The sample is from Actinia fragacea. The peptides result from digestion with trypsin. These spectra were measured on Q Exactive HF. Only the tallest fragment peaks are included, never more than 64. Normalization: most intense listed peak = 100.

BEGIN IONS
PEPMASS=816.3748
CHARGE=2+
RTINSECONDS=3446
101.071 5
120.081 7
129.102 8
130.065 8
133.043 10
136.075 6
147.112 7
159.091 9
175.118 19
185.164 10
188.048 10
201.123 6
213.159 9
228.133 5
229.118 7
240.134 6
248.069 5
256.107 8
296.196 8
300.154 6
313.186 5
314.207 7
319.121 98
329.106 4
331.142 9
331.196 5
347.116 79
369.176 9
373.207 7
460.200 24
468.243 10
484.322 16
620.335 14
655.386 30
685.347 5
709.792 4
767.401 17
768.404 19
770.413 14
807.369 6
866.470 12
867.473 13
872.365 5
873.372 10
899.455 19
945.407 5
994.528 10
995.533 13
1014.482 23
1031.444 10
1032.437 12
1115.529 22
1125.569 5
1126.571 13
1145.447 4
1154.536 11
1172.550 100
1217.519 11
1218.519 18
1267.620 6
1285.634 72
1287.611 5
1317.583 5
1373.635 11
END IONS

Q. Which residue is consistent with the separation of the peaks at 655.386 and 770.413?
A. The observed gap, 115.027, agrees with the residue mass of aspartate (D), 115.027.

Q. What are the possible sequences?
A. C[+57.0215]WLGTDEDGNPLVR, high, 99%

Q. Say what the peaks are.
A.
175.118	y1
484.322	y4
655.386	y6
770.413	y7
899.455	y8
1014.482	y9
1115.529	y10
1172.550	y11
1285.634	y12
347.116	b2
460.200	b3
1154.536	y11-H2O
1267.620	y12-H2O
329.106	b2-H2O
133.043	a1
319.121	a2
807.369	parent-H2O++
185.164	internal LV-CO
213.159	internal LV
159.091	immonium W

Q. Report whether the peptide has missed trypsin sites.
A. No, none.

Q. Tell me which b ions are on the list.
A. b2 and b3.

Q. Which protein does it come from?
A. Lipoxygenase homology domain-containing protein 1-like (LOC116308302, A0A6P8J4E4, Actinia tenebrosa), residues 1523 to 1536.